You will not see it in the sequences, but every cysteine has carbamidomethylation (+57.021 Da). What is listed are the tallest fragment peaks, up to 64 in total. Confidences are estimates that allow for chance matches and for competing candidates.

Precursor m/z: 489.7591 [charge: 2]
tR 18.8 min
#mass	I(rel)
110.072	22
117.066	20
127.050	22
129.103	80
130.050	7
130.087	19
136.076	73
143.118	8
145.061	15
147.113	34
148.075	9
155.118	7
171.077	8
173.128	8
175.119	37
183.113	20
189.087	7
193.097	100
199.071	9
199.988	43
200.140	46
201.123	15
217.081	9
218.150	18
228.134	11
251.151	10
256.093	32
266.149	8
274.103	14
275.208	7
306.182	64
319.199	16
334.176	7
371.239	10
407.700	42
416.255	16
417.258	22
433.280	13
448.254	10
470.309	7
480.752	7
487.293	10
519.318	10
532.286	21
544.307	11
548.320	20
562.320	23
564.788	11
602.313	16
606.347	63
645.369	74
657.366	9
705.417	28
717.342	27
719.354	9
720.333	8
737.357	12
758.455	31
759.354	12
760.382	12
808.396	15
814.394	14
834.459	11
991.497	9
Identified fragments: y1 +K at 147.11, y2 +A at 218.15, y3 +T at 319.20, y5 +SL at 519.32, y6 +S at 606.35, y7 +V at 705.42, y8 +E at 834.46, b2 +GS at 145.06, b3 +E at 274.10, y1-H2O at 129.10, y1-NH3 at 130.09, y2-H2O at 200.14, y2-NH3 at 201.12, b2-H2O at 127.05, b3-H2O at 256.09, b9-H2O at 814.39, a2 at 117.07, parent-H2O 2+ at 480.75
Top candidate: GSEVSSLTAK
Chance of being right: 0.99
Next best: none
Formula: C40H71N11O17
Share of listed intensity explained: 33%
Backbone bonds with an ion: 7 of 9
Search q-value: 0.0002
Protein match: Protein-L-isoaspartate(D-aspartate) O-methyltransferase (GEV33_011710, A0A8J6HA86)
Taxon: Tenebrio molitor
Observed mass: 977.504 Da

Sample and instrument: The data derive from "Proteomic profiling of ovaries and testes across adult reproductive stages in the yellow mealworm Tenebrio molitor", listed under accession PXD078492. Derived from Tenebrio molitor. The study profiles the proteomes of adult yellow mealworm gonads to follow reproductive ageing. Ovaries and testes were taken from one eclosion cohort at 1, 20 and 50 days after eclosion: newly emerged adults, peak oviposition and post-peak. Conditions of this sample: material: ovary; time: 1 days post-eclosion. The peptides result from digestion with trypsin. Which instrument and fragmentation? Q Exactive HF and HCD.